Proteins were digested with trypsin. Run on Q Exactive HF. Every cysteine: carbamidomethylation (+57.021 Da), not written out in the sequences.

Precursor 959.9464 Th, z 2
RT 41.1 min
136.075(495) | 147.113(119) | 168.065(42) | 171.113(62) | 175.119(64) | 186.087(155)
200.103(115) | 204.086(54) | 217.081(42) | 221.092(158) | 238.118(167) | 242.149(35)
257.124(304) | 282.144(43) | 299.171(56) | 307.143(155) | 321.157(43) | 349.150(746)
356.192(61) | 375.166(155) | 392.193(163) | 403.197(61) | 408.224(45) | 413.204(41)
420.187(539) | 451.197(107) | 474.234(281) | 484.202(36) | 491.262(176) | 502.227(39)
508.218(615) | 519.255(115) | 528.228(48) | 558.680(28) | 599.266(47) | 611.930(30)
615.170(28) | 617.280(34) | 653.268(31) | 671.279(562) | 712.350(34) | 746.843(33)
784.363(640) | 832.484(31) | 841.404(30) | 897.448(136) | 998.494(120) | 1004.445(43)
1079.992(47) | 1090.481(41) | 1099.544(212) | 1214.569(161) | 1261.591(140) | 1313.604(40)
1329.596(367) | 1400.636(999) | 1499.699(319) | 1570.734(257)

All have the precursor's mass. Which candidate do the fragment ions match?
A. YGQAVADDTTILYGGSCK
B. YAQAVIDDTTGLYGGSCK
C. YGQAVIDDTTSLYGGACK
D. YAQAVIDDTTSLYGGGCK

It is A, YGQAVADDTTILYGGSCK.

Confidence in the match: 99%
Peak identities: {"y(1)+": 147.113, "y(2)+": 307.143, "y(4)+": 451.197, "y(5)+": 508.218, "y(6)+": 671.279, "y(7)+": 784.363, "y(8)+": 897.448, "y(9)+": 998.494, "y(10)+": 1099.544, "y(11)+": 1214.569, "y(12)+": 1329.596, "y(13)+": 1400.636, "y(14)+": 1499.699, "y(15)+": 1570.734, "b(2)+": 221.092, "b(3)+": 349.150, "b(4)+": 420.187, "b(5)+": 519.255, "y(6)-H2O+": 653.268, "b(5)-NH3+": 502.227, "a(3)+": 321.157, "a(4)+": 392.193, "a(5)+": 491.262, "internal AV": 171.113, "internal GQ": 186.087, "internal QA": 200.103, "internal DT": 217.081, "internal AVA": 242.149, "internal GQA": 257.124, "internal QAV": 299.171, "internal GQAV": 356.192, "Imm-Y": 136.075}